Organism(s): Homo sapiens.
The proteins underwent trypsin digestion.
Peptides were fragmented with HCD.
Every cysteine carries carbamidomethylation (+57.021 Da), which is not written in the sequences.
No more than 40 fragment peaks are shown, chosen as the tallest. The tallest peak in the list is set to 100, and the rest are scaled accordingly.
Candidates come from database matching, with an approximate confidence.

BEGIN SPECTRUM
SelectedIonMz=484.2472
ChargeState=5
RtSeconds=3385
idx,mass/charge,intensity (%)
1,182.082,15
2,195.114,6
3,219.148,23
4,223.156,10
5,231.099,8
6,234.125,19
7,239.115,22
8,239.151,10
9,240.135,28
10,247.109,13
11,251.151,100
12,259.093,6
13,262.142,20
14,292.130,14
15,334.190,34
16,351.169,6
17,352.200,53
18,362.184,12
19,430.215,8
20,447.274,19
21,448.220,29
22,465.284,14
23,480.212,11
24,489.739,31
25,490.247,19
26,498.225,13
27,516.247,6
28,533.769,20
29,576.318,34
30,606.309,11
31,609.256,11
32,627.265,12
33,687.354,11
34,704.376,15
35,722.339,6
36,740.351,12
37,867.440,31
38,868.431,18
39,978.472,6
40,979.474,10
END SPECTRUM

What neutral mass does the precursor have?
Multiplying (m/z − 1.00728) by 5 gives a neutral mass of 2416.200 Da.

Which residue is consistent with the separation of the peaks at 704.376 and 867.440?
That is a gap of 163.064, so it matches tyrosine (Y) (residue mass 163.063).

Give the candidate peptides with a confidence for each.
LHTLEEEKEELAQYQKWDK
Confidence: 99%

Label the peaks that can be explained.
223.156 -> a2; 231.099 -> internal EE-CO; 239.115 -> internal HT; 251.151 -> b2; 259.093 -> internal EE; 262.142 -> y2; 292.130 -> internal QY; 334.190 -> b3-H2O; 352.200 -> b3; 362.184 -> b6^2; 430.215 -> y3-H2O; 447.274 -> b4-H2O; 448.220 -> y3; 465.284 -> b4; 489.739 -> y7-NH3^2; 533.769 -> y8^2; 576.318 -> y4; 606.309 -> internal YQKW; 687.354 -> y5-NH3; 704.376 -> y5; 867.440 -> y6; 978.472 -> y7-NH3